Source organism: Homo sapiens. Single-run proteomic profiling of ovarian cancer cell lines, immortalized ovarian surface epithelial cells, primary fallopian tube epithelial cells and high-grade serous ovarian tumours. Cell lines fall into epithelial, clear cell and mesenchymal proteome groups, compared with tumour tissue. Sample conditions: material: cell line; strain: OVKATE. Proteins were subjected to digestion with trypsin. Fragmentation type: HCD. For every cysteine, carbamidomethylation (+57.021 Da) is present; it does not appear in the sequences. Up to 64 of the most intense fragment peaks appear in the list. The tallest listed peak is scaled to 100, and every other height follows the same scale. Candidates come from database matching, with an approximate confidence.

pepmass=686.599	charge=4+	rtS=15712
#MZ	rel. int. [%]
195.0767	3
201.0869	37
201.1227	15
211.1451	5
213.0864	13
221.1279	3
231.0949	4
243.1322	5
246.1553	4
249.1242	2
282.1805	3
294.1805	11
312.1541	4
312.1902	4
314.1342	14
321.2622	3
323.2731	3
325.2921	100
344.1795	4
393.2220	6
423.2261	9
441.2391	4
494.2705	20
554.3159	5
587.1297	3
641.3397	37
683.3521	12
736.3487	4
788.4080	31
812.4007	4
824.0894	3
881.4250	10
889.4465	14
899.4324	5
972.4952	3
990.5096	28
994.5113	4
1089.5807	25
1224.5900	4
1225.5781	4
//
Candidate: (ac)-AAEPLTELEESIETVVTTFFTFAR - probable, 90%
Theoretical neutral mass: 2742.3640 Da | Share of listed intensity explained: 45% | From protein: Protein S100-A13 (S100A13, Q99584) | Organism: Homo sapiens
Assigned peaks: 246.1553 -> y2; 294.1805 -> internal-PLT-H2O; 312.1902 -> internal-PLT; 314.1342 -> b3; 344.1795 -> internal-LTE; 393.2220 -> y3; 494.2705 -> y4; 554.3159 -> internal-PLTEL; 641.3397 -> y5; 736.3487 -> b7-H2O; 788.4080 -> y6; 889.4465 -> y7; 972.4952 -> y8-H2O; 990.5096 -> y8; 1089.5807 -> y9